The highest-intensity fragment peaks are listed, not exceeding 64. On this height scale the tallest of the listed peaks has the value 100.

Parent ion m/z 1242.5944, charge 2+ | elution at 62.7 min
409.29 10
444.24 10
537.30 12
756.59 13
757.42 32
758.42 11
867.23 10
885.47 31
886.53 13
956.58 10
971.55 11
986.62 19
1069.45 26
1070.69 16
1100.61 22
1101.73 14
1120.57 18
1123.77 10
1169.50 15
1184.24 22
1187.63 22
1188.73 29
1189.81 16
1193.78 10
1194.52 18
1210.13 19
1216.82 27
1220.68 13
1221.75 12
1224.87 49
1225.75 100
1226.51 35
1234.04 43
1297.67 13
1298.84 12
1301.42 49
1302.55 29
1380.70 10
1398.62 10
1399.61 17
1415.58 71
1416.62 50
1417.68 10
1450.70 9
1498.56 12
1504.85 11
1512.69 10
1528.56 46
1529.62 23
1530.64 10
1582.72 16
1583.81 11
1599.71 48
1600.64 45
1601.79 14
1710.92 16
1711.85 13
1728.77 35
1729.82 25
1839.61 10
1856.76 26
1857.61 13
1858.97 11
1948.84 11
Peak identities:
y3: 409.29
y4: 537.30
y6: 757.42
y8: 986.62
y9: 1100.61
y10: 1187.63
y11: 1301.42
y12: 1415.58
y13: 1528.56
y14: 1599.71
y15: 1728.77
y16: 1856.76
b4: 444.24
b9: 956.58
b10: 1069.45
b12: 1297.67
b14: 1498.56
y12-NH3: 1398.62
y7-H2O or b8-H2O: 867.23
y7 or b8: 885.47
y10-H2O or y21-H2O^2: 1169.50
b15-NH3 or y14-NH3: 1582.72
precursor-H2O^2: 1234.04
y6 isotope: 758.42
y9 isotope: 1101.73
b12 isotope: 1298.84
y11 isotope: 1302.55
y12 isotope: 1416.62
y13 isotope: 1529.62
y14 isotope: 1600.64
y15 isotope: 1729.82
y16 isotope: 1857.61
ID: KAEDALQEALNNSNTQGYQYAR
Match confidence: 0.99
Could also be: -
Modifications: none | Molecular formula: C104H162N32O39 | Error: +2.6 ppm | Backbone bonds with an ion: 13 of 21 | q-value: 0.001 | Source protein: Immunogenic protein P37 (BB_K45, O50846) | Protein positions: 224-245 | Neutral mass: 2483.174 Da

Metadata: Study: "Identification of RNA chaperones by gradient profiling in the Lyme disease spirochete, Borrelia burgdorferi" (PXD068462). Sample origin: Borreliella burgdorferi. The sample: run type: fraction series; strain: B31-5A4; material: cell lysate; medium: BSK-II medium; extract: glycerol gradient 10-40% fraction; fraction: fraction 1. Proteolytic enzyme: trypsin. For these measurements the instrument was LTQ Orbitrap Velos and fragmentation was done by CID. MS2 resolution: low (0.5 m/z tolerance).